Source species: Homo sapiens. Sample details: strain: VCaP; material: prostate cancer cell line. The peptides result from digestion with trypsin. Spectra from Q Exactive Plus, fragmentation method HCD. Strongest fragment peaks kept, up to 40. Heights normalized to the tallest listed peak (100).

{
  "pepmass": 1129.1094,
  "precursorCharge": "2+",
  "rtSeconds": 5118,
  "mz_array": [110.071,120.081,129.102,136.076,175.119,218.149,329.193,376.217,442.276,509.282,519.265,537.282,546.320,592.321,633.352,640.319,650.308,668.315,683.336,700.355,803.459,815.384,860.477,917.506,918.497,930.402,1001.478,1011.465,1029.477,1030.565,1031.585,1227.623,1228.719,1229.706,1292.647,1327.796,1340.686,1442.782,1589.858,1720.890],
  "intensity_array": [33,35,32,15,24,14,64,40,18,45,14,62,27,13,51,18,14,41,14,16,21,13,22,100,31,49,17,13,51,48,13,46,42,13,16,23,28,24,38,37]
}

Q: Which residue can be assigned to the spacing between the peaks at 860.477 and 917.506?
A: It works out to 57.029, which fits glycine (G) (residue mass 57.021).

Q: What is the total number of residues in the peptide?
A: Its length is 24 residues.

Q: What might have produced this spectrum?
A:
1) ASIAGHMFDVVVIGGGISGLSAAK, 99%

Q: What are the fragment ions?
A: 218.149 y2, 376.217 y4, 546.320 y6, 633.352 y7, 803.459 y9, 860.477 y10, 917.506 y11, 1228.719 y14, 1327.796 y15, 1589.858 y17, 537.282 b6, 668.315 b7, 815.384 b8, 930.402 b9, 1029.477 b10, 1227.623 b12, 1340.686 b13, 129.102 y1-H2O, 519.265 b6-H2O, 650.308 b7-H2O, 1011.465 b10-H2O, 509.282 a6, 640.319 a7, 1001.478 a10, 110.071 immonium H, 120.081 immonium F

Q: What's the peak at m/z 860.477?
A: Ion y10 is the peak at m/z 860.477: the last 10 residues (GGISGLSAAK), charge 1+.